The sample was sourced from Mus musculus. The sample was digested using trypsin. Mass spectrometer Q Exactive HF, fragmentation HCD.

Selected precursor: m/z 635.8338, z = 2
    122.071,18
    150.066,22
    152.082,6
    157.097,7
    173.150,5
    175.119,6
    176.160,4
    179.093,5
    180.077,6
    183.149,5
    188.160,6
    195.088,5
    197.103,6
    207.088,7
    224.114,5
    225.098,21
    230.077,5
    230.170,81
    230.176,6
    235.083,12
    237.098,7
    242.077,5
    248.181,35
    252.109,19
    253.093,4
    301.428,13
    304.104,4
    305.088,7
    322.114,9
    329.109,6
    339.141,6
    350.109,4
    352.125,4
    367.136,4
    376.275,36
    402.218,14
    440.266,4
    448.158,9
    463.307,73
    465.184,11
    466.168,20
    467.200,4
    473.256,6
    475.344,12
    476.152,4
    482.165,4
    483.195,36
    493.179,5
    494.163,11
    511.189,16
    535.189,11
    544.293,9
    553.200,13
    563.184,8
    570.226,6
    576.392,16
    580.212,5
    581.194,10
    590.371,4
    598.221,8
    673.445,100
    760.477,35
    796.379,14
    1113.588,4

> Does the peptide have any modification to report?
Yes, as follows: a TMT 6/10/11-plex tag on K10.

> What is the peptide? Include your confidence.
GSDNHSPISK(tmt)
Probability: 99%

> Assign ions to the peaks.
y4: 673.445
whole tag: 230.170
y2: 463.307
y1: 376.275
a5: 483.195
y5: 760.477
b5: 511.189
y3: 576.392
b5-NH3: 494.163
b6-NH3: 581.194
b6: 598.221
internal-NHS: 339.141
a6: 570.226
b3-H2O: 242.077
b5-H2O: 493.179
b6-H2O: 580.212
internal-DNH: 367.136
y6-H2O++: 440.266